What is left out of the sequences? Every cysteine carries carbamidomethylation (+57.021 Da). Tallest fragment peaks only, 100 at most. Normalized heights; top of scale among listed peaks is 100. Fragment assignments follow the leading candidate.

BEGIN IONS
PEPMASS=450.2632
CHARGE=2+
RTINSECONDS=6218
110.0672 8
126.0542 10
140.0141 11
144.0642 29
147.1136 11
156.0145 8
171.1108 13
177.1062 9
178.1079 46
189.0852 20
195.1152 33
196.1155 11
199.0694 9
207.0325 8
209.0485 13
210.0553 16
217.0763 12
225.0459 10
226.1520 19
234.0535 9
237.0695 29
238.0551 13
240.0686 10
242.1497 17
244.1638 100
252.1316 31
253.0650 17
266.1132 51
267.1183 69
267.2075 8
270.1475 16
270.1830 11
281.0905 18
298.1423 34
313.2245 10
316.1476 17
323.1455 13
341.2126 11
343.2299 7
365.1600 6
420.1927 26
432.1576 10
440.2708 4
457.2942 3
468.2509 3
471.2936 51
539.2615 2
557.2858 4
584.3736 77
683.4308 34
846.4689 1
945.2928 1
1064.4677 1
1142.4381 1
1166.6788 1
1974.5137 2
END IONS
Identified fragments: {"147.1136": "y1", "189.0852": "a2", "199.0694": "b2-H2O", "217.0763": "b2", "226.1520": "y2-H2O", "242.1497": "internal IGA", "244.1638": "y2", "298.1423": "b3-H2O", "316.1476": "b3", "343.2299": "y3", "468.2509": "b5-H2O", "471.2936": "y5", "557.2858": "b6", "584.3736": "y6", "683.4308": "y7"}
Suggested sequence: DTVIGAVPK [very high]
Mods: none
Elemental formula: C40H70N10O13
Error: -0.6 ppm
Intensity explained: 41%
Cleavages seen: 6 of 8
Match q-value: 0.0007

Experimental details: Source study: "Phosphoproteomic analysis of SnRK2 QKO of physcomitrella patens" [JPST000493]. Experimental condition: organism: Physcomitrella patens. Protease: trypsin. Note that the instrument was TripleTOF 5600.